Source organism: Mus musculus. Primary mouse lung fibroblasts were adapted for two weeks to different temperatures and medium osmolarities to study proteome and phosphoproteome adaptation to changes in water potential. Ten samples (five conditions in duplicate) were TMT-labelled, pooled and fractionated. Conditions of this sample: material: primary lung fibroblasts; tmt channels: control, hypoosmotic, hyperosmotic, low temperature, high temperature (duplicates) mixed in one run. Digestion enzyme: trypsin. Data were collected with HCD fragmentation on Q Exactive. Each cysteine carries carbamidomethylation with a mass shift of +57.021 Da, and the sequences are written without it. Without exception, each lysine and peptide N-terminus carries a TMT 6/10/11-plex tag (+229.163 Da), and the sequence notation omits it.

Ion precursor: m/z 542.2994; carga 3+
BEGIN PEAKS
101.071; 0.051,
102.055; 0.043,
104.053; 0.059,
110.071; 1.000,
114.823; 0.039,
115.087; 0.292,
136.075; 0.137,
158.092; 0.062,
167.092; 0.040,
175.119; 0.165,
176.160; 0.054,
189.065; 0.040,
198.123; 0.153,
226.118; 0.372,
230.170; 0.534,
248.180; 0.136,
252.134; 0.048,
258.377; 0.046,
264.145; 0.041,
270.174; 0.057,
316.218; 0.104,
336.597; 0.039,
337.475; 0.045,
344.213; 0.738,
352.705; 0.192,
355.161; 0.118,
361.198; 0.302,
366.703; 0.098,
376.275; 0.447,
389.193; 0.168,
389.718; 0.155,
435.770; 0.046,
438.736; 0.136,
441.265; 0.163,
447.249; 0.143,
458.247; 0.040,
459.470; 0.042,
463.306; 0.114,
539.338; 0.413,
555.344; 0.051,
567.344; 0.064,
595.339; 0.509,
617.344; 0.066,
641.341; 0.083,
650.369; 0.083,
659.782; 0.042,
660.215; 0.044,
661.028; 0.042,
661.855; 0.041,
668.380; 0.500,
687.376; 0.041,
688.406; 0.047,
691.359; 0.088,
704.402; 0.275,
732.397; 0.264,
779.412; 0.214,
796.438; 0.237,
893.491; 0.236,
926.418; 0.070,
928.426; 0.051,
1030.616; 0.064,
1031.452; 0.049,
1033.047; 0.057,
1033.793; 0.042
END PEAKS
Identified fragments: 376.275 is y1, 539.338 is y2, 270.174 is y2(2+), 668.380 is y3, 796.438 is y4, 893.491 is y5, 447.249 is y5(2+), 641.341 is y9(2+), 344.213 is b1, 441.265 is b2, 595.339 is b4, 732.397 is b5, 366.703 is b5(2+), 650.369 is y3-H2O, 779.412 is y4-NH3, 389.718 is y4-H2O(2+), 438.736 is y5-NH3(2+), 316.218 is a1, 567.344 is a4, 704.402 is a5, 198.123 is internal PQ-CO, 226.118 is internal PQ, 252.134 is internal PPG, 355.161 is internal PQE, 389.193 is internal PPGH, 101.071 is immonium Q, 102.055 is immonium E, 110.071 is immonium H, 136.075 is immonium Y, 230.170 is intact tag
Top candidate: NPPGHPQEYK (99%)
Modifications: only the fixed ones; Monoisotopic mass: 1623.8775 Da; Protein's organism: Mus musculus; Measured neutral mass: 1623.876 Da